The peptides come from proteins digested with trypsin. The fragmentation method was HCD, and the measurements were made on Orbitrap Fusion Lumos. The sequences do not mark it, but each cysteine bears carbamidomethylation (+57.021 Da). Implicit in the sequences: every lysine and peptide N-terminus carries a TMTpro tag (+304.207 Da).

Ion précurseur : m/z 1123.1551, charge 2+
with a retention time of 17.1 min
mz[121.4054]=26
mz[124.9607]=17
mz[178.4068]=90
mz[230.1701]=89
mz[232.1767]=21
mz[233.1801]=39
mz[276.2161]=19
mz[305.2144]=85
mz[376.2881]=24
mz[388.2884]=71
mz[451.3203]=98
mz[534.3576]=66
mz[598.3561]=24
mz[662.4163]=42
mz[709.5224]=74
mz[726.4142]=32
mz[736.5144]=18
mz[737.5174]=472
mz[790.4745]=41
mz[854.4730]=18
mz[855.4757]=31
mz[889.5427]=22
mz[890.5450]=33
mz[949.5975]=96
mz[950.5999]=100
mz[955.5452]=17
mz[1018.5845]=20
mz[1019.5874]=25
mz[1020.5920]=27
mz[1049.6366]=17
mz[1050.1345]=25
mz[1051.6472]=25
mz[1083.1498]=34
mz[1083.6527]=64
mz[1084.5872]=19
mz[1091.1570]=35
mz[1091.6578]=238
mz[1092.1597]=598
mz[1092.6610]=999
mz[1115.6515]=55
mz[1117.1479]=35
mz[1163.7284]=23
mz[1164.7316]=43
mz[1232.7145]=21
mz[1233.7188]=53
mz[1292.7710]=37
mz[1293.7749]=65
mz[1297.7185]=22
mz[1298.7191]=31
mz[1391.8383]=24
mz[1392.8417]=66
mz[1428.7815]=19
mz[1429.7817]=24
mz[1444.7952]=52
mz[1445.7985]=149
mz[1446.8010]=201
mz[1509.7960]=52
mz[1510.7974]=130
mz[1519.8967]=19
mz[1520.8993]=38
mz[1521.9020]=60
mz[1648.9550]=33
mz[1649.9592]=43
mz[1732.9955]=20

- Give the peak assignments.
  451.3203 -> y1 +K | 598.3561 -> y2 +M[Oxidation] | 726.4142 -> y3 +Q | 854.4730 -> y4 +Q | 737.5174 -> b1 +K | 949.5975 -> b3 +PD | 1163.7284 -> b5 +TI | 1292.7710 -> b6 +E | 1391.8383 -> b7 +V | 1519.8967 -> b8 +Q | 534.3576 -> y2-CH4SO | 662.4163 -> y3-CH4SO | 790.4745 -> y4-CH4SO | 889.5427 -> y5-CH4SO | 1018.5845 -> y6-CH4SO | 1232.7145 -> y8-CH4SO | 1444.7952 -> y10-CH4SO | 709.5224 -> a1 | 1091.1570 -> p-CH4SO^2+ | 305.2144 -> cleaved tag | 950.5999 -> b3 isotope | 1019.5874 -> y6-CH4SO isotope | 1020.5920 -> y6-CH4SO 2nd isotope

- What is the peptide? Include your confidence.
  KPDTIEVQQM[Oxidation]K, firm

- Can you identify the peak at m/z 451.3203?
  m/z 451.3203 corresponds to y1, i.e. the last residue (K), charge 1+.

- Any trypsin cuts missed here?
  Missed sites: 0.

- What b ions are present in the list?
  b1, b3, b5, b6, b7 and b8.

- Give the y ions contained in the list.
  y1, y2, y3 and y4.